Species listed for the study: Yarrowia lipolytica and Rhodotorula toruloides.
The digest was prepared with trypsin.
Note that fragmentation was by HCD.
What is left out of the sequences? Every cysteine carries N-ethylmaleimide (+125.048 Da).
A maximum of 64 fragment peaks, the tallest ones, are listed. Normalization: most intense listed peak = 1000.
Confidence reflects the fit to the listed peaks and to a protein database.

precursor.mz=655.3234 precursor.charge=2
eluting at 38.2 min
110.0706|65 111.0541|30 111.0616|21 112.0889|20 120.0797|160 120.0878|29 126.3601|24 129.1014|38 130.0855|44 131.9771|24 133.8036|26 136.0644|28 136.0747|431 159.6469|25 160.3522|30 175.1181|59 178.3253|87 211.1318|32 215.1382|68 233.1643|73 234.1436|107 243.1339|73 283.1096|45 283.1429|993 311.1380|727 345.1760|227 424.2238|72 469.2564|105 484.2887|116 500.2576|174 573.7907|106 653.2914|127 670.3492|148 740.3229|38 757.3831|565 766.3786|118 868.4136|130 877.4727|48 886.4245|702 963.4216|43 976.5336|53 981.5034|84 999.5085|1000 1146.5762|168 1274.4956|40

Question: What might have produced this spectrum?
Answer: YFIESGEHISK
Confidence: 99%
Next best: nothing close

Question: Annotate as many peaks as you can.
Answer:
- Imm-H, 110.0706
- Imm-F, 120.0797
- y1-H2O, 129.1014
- y1-NH3, 130.0855
- Imm-Y, 136.0747
- int. IE-CO, 215.1382
- y2, 234.1436
- int. IE, 243.1339
- a2, 283.1429
- b2, 311.1380
- b3, 424.2238
- y4, 484.2887
- y9^2, 500.2576
- y10^2, 573.7907
- y6, 670.3492
- y7, 757.3831
- y8-H2O, 868.4136
- y8, 886.4245
- b8, 963.4216
- y9-H2O, 981.5034
- y9, 999.5085
- y10, 1146.5762

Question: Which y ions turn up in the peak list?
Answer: y2, y4, y6, y7, y8, y9 and y10.

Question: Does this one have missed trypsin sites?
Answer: Zero missed sites.

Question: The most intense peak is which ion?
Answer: m/z 999.5085 corresponds to y9, i.e. the last 9 residues (IESGEHISK), charge 1+.

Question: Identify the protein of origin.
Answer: Acetyl-CoA carboxylase (Rt10032_c06g2756, A0A511KED7, Rhodotorula toruloides), residues 996 to 1006; the same sequence is also encoded elsewhere (other genes: 3).